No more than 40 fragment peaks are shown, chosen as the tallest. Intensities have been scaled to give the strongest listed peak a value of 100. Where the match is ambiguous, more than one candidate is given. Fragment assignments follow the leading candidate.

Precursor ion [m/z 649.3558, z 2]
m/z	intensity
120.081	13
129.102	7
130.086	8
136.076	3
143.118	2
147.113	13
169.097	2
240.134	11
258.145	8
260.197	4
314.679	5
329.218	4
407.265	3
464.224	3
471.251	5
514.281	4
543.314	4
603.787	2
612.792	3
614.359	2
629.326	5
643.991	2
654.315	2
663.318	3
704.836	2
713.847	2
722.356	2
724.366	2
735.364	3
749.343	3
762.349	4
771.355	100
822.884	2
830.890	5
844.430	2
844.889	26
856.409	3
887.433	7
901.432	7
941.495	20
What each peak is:
129.10 → y1-H2O
130.09 → y1-NH3
147.11 → y1
169.10 → b2-H2O
240.13 → b3-H2O
258.15 → b3
471.25 → y9++
543.31 → y5
941.50 → y9
Leading candidate: VSAVPTEAPEVAK, 0.99
Calculated monoisotopic mass: 1296.6925 Da; Explained intensity: 25%; Bonds covered: 4 of 12; Source protein: Protein unc-13 homolog A (Unc13a, Q4KUS2); Organism: Mus musculus; Observed mass: 1296.697 Da; Residues whose order the peaks leave open: V1-A3, P5-A8, P9-A12

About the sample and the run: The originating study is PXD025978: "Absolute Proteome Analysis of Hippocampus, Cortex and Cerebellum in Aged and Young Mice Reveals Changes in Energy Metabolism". Taxonomy: Mus musculus. The sample: strain: C57BL/10J; extract: SDS lysate, MED FASP LysC and trypsin digest. Digestion was done with trypsin. The instrument was Q Exactive HF, and the fragmentation method was HCD.